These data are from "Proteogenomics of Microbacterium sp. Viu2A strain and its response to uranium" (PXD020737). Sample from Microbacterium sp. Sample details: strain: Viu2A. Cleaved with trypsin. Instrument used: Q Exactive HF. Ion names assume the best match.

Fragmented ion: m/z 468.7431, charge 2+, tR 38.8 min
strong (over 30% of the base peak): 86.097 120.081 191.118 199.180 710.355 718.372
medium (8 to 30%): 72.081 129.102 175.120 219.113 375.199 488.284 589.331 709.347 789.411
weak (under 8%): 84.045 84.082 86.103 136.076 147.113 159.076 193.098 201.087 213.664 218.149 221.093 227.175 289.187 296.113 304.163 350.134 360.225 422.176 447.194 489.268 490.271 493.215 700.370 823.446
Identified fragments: 175.120 y1, 304.163 y2, 375.199 y3, 488.284 y4, 589.331 y5, 718.372 y6, 789.411 y7, 219.113 b2, 700.370 y6-H2O, 191.118 a2, 201.087 int(AE), 84.045 immonium E-H2O, 86.097 immonium L/I, 120.081 immonium F
Matches: {"FAETLAER": "99%"}
PTMs: none; Chemical formula: C41H65N11O14; Mass error: +0.4 ppm; Intensity explained: 62%; Bond coverage: 7 of 7; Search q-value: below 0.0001; Residues the ladder does not order: none